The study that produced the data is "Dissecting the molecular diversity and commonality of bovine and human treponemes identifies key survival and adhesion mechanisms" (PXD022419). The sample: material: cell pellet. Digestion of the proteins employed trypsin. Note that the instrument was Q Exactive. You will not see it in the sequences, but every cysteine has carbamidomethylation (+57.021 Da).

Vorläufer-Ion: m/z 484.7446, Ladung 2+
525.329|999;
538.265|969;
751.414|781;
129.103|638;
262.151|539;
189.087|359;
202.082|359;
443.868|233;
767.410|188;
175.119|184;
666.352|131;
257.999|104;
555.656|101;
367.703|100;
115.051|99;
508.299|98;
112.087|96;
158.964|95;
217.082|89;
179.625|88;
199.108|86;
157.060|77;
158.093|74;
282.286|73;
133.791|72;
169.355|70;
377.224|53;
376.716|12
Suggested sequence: SNTKFESR
Conf.: secure
PTMs: none; Matched intensity: 38%; Cleavages seen: 5 of 7; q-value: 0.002; Neutral mass: 967.475 Da
What each peak is: 175.119 [y1+]; 262.151 [y2+]; 538.265 [y4+]; 666.352 [y5+]; 767.410 [y6+]; 202.082 [b2+]; 158.093 [y1-NH3+]; 112.087 [imm R-NH3]